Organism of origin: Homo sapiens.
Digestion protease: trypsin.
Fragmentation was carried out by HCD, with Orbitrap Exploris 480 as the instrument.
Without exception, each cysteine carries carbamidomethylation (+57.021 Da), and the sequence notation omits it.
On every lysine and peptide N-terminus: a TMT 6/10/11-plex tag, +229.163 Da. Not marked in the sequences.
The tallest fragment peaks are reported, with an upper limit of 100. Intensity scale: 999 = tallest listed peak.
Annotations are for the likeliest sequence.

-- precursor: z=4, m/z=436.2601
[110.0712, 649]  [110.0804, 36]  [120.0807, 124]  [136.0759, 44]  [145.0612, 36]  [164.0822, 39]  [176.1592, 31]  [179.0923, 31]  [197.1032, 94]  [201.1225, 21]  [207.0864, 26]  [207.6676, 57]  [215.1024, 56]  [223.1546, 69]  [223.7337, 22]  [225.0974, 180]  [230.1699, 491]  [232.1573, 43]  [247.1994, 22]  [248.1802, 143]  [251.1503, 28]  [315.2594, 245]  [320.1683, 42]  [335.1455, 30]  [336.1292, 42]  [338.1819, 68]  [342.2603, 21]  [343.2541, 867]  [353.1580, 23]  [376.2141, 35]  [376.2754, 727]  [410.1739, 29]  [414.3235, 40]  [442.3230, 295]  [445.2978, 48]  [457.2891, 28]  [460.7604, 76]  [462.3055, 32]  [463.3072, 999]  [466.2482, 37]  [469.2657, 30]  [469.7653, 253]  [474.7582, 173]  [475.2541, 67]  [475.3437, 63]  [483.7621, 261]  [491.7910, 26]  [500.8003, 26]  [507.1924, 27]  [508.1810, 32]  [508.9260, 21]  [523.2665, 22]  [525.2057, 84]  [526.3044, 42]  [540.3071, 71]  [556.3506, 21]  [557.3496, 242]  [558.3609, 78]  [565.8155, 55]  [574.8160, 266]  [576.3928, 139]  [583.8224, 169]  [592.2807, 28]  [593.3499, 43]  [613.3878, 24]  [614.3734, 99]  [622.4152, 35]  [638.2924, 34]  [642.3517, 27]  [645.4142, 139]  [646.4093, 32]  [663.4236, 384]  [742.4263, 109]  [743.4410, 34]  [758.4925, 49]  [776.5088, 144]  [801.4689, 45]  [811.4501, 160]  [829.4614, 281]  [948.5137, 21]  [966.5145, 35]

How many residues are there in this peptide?
It contains 12 residues.

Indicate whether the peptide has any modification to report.
Yes, record deamidation on N3.

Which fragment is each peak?
y1 (376.2754), y2 (463.3072), y2(2+) (232.1573), y3 (576.3928), y4 (663.4236), y5 (776.5088), y6(2+) (457.2891), y7(2+) (500.8003), b1 (343.2541), b2 (442.3230), b3 (557.3496), b4 (614.3734), b5 (742.4263), b6 (829.4614), b7 (966.5145), b7(2+) (483.7621), b8(2+) (540.3071), b9(2+) (583.8224), y2-H2O (445.2978), y2-H2O(2+) (223.1546), y4-H2O (645.4142), y5-H2O (758.4925), b6-H2O (811.4501), b7-H2O (948.5137), b7-H2O(2+) (474.7582), b7-NH3(2+) (475.2541), b9-H2O(2+) (574.8160), a1 (315.2594), a2 (414.3235), a6 (801.4689), SH-CO internal (197.1032), IS internal (201.1225), SH-H2O internal (207.0864), VN(deam) internal (215.1024), SH internal (225.0974), HI internal (251.1503), QSH-H2O internal (335.1455), SHI internal (338.1819), QSH internal (353.1580), imm(H) (110.0712), cleaved tag (230.1699)

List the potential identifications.
LVN(deam)GQSHISLSK
Confidence in the match: secure, 99%

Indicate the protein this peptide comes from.
Complement C4-A (C4A, P0C0L4), residues 305 to 316 (not unique: other genes encoding it, 1).

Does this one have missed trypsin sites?
The peptide contains none.